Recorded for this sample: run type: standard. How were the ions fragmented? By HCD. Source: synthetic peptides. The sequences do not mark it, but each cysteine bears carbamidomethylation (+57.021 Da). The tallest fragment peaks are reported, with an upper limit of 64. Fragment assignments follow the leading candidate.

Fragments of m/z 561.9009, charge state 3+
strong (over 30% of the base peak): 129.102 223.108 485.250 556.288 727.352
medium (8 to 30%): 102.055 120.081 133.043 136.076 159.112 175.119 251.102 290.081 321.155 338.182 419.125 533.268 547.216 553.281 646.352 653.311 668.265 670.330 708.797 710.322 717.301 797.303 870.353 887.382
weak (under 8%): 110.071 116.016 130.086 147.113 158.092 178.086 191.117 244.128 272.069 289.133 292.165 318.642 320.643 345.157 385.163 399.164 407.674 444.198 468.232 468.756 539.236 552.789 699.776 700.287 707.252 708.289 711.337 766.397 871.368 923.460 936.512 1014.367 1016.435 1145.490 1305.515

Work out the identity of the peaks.
immonium E = 102.06 | immonium F = 120.08 | immonium C(cam) = 133.04 | immonium Y = 136.08 | y1-NH3 = 158.09 | y1 = 175.12 | a2 = 223.11 | b2 = 251.10 | int(CE-H2O) = 272.07 | int(KC) = 289.13 | int(CE) = 290.08 | int(YK) = 292.17 | y2-NH3 = 321.16 | y2 = 338.18 | b6++ = 399.16 | int(CEE) = 419.13 | y7++ = 444.20 | y3-NH3 = 468.23 | y3 = 485.25 | b4 = 539.24 | int(KCEE) = 547.22 | y4 = 556.29 | y5-NH3 = 653.31 | b5 = 668.27 | y5 = 670.33 | y11-H2O++ = 708.29 | y11-NH3++ = 708.80 | y6-NH3 = 710.32 | y11++ = 717.30 | y6 = 727.35 | b6 = 797.30 | y7-NH3 = 870.35 | y7 = 887.38 | b8 = 1014.37 | y8 = 1016.44 | y10 = 1305.52

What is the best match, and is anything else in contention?
* SYKCEECGNAFYR, 99%